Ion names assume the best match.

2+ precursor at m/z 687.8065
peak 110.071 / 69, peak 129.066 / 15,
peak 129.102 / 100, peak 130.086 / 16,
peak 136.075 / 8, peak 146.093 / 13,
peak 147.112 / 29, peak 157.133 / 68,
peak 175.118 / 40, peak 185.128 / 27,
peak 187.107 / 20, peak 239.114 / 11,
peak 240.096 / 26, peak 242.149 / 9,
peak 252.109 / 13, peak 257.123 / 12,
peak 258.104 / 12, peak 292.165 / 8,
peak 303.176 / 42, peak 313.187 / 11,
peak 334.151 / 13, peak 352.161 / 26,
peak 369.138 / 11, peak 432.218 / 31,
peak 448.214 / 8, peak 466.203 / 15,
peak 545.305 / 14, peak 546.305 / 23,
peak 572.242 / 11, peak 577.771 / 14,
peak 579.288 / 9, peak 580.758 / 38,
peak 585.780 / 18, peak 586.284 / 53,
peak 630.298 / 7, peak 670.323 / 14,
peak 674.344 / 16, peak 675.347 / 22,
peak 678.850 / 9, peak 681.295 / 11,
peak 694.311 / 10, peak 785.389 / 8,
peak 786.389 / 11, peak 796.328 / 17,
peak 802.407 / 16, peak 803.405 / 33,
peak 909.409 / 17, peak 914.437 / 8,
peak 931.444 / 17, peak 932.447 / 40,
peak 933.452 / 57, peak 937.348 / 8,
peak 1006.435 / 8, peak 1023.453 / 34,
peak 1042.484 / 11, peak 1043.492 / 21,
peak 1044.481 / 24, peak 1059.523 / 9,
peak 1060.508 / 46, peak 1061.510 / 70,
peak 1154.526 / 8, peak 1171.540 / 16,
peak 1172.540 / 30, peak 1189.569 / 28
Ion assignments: 147.112 -> y1, 681.295 -> y4, 796.328 -> y5, 909.409 -> y6, 1023.453 -> y7, 580.758 -> y8 2+, 630.298 -> y9 2+, 352.161 -> b3, 466.203 -> b4, 579.288 -> b5, 694.311 -> b6, 937.348 -> b7, 129.102 -> y1-H2O, 130.086 -> y1-NH3, 1006.435 -> y7-NH3, 572.242 -> y8-NH3 2+, 334.151 -> b3-H2O, 187.107 -> a2, 110.071 -> immonium H, 136.075 -> immonium Y
Interpretation: DVHNLDY[+79.9663]YKK
Conf.: 0.95
Close rivals: none found
Mods: phosphorylation on Y7
Theoretical neutral mass: 1373.6017 Da
Precursor mass error: -2.4 ppm
Source protein: Fibroblast growth factor receptor 3 (FGFR3, P22607)
Residues: 641-650
Organism: Homo sapiens
Precursor neutral mass: 1373.598 Da
Order not fixed by the main ion series: Y8-K9

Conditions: The specimen is from Homo sapiens. Conditions of this sample: strain: A549; material: cell lysate immunoprecipitate; genotype: FGFR3 overexpression; extract: anti-FLAG immunoprecipitation. Proteins were subjected to digestion with trypsin. The spectra come from Orbitrap Exploris 480, and fragmentation was by HCD.